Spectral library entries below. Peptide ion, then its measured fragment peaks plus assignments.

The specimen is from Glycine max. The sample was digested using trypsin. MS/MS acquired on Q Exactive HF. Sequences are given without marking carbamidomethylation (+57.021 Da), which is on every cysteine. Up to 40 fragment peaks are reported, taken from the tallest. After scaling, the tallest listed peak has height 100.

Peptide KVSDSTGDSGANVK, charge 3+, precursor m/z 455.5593
101.071(13);
125.071(15);
127.050(15) int(SG-H2O);
129.102(100) y1-H2O;
130.086(16) y1-NH3;
136.076(9);
145.061(19) int(SG);
147.113(44) y1;
153.065(21);
153.102(9);
157.061(11);
171.112(13);
173.055(17) int(GD);
175.071(16) int(SD-CO);
183.149(11);
186.087(10) int(AN);
186.124(12);
203.066(18) int(SD);
211.144(10) b2-NH3;
228.170(12) b2;
243.108(26) int(GAN);
246.181(23) y2;
277.651(13);
291.647(32);
314.182(10);
315.203(14) b3;
330.140(17) int(SGAN);
343.197(13) y3-NH3;
360.224(25) y3;
430.229(32) b4;
431.265(27) y4;
488.282(78) y5;
499.250(24) b5-H2O;
517.259(16) b5;
575.312(61) y6;
675.324(9) b7;
690.338(19) y7;
729.351(15) y8-H2O;
747.362(29) y8;
790.355(13) b8
Conf.: very high

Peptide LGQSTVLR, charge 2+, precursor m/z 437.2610
72.081(5) immonium V;
84.045(9) immonium Q-NH3;
84.081(9);
86.097(100) immonium L/I;
87.056(10);
88.040(15);
101.071(22) immonium Q;
102.055(7);
129.102(10);
130.086(8);
143.118(5) a2;
147.113(13);
155.117(5);
171.113(7) b2;
175.119(17) y1;
183.112(8) int(TV-H2O);
186.087(4) int(GQ);
200.139(28);
201.124(5) int(TV);
228.133(5);
243.135(5);
258.144(10);
259.093(5);
271.175(6) a3;
276.155(9);
288.202(12) y2;
323.123(4);
343.203(9) y6-H2O++;
387.271(5) y3;
389.240(5);
420.702(5);
488.319(7) y4;
500.270(3);
518.283(5);
529.343(3);
575.351(23) y5;
629.311(4);
647.325(7);
703.400(3);
760.429(15) y7
Conf.: very high